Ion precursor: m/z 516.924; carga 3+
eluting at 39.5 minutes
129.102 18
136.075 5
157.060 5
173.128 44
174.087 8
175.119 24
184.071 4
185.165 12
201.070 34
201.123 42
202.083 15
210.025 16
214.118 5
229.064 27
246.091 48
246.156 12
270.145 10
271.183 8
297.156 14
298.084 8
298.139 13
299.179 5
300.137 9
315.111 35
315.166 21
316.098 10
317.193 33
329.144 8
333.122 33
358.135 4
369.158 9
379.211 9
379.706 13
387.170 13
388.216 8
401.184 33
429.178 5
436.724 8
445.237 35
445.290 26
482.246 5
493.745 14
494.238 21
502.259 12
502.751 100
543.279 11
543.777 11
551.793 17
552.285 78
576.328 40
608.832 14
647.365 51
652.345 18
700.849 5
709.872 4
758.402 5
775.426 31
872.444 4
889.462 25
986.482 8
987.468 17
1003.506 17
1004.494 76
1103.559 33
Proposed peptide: MNSLVN(+0.98)NQAMKAAR
Est. probability: 0.99
Modified residues: deamidation on N6 | Formula: C62H109N21O21S2 | Explained intensity: 77% | Backbone bonds with an ion: 12 of 13
Peaks accounted for: 173.128 [int SL-CO]; 174.087 [int NS-CO]; 175.119 [y1]; 184.071 [int NS-H2O]; 201.123 [int SL]; 202.083 [int NS]; 229.064 [b2-NH3]; 246.091 [b2]; 246.156 [y2]; 297.156 [int NSL-H2O]; 315.111 [b3-H2O]; 315.166 [int NSL]; 316.098 [b3-NH3]; 317.193 [y3]; 329.144 [int VN(+0.98)N]; 333.122 [b3]; 358.135 [int N(+0.98)NQ]; 379.706 [y7-NH3^2]; 388.216 [y7^2]; 429.178 [b4-NH3]; 436.724 [y8-NH3^2]; 445.237 [y8^2]; 445.290 [y4]; 494.238 [y9-NH3^2]; 502.751 [y9^2]; 543.777 [y10-NH3^2]; 552.285 [y10^2]; 576.328 [y5]; 608.832 [y11^2]; 647.365 [y6]; 652.345 [y12^2]; 700.849 [y13-NH3^2]; 758.402 [y7-NH3]; 775.426 [y7]; 872.444 [y8-NH3]; 889.462 [y8]; 987.468 [y9-NH3]; 1004.494 [y9]; 1103.559 [y10]

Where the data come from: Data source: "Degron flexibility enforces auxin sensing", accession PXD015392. Sample species: Arabidopsis thaliana. Digested with trypsin. What were the spectra measured on? Q Exactive Plus.